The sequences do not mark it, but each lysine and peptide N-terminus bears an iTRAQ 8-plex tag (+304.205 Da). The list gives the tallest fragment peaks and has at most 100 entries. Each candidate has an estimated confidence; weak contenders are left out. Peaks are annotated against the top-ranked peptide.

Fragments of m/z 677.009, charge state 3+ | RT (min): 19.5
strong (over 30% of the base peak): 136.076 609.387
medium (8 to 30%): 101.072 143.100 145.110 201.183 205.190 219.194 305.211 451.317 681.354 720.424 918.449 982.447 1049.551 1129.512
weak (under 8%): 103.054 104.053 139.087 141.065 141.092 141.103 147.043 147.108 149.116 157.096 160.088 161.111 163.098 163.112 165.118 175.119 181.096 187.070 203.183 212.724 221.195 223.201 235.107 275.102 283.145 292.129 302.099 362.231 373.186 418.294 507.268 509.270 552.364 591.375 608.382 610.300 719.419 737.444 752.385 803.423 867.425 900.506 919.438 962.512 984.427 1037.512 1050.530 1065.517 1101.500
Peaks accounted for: y1 +K (451.317) | y2 +T (552.364) | y3 +G (609.387) | y4 +Q (737.444) | y5 +Y (900.506) | b1 +G (362.231) | b2 +M(+15.99) (509.270) | b4 +TA (681.354) | b5 +A (752.385) | b6 +D (867.425) | b7 +D (982.447) | b8 +F (1129.512) | y3-H2O (591.375) | y4-NH3 (720.424) | b6-CH4SO (803.423) | b7-CH4SO (918.449) | b8-CH4SO (1065.517) | internal AD (187.070) | internal YQ (292.129) | internal ADD (302.099) | imm. Q (101.072) | imm. M (104.053) | imm. Y (136.076) | intact tag (305.211)
Best candidate: GM(+15.99)TAADDFYQGTK
ID confidence: 99%
Modifications: oxidation on M2
Molecular formula: C74[13C]14H137N21[15N]2O29S
Theoretical neutral mass: 2028.0084 Da
Matched intensity: 61%
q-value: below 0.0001

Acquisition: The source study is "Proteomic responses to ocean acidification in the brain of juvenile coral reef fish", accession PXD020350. Source species: Acanthochromis polyacanthus. The sample: material: whole brain; time: juvenile, 5 weeks old; extract: protein, tryptic peptides, SCX fractionated; mixed channels: control and elevated CO2 (short-term, long-term, inter-generational) for sensitive and tolerant parental phenotypes. The digest was prepared with trypsin. Which instrument? Q Exactive HF.